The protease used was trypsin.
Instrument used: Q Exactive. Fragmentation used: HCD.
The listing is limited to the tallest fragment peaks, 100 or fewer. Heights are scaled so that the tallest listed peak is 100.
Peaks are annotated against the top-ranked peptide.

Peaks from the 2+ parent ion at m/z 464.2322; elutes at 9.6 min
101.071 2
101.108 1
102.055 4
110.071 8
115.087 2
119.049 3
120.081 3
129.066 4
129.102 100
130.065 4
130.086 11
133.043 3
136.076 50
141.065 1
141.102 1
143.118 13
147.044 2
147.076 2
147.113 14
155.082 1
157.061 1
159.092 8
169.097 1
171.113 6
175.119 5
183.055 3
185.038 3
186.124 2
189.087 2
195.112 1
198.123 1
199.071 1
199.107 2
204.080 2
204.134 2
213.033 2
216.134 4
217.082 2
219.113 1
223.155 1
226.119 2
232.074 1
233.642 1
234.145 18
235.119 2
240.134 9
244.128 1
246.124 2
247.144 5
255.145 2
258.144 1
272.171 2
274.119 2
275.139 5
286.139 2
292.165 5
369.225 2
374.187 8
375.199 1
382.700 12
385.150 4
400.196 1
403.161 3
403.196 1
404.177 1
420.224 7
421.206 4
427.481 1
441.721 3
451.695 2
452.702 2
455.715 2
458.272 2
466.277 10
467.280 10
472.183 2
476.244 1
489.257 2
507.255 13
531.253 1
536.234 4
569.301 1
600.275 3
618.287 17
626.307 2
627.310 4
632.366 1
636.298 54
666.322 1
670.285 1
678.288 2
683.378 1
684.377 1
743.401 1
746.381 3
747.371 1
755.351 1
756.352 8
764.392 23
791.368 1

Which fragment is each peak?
{"imm. K": 101.108, "imm. E": 102.055, "y1-18": 129.102, "y1-17": 130.086, "imm. Y": 136.076, "y1": 147.113, "imm. W": 159.092, "int ES-28": 189.087, "int ES-18": 199.071, "y2-18": 216.134, "int ES": 217.082, "y2": 234.145, "int KE-18": 240.134, "int SW-28": 246.124, "int KE": 258.144, "int SW": 274.119, "b2-17": 275.139, "b2": 292.165, "y6-17^2": 374.187, "y6^2": 382.700, "int ESW-18": 385.150, "int ESW": 403.161, "b3-18": 403.196, "b3-17": 404.177, "y3": 420.224, "b3": 421.206, "prec-17^2": 455.715, "y4": 507.255, "int KESW": 531.253, "y5-18": 618.287, "y5": 636.298, "y6-18": 746.381, "y6-17": 747.371, "y6": 764.392}

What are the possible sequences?
YKESWSK (confidence 99%)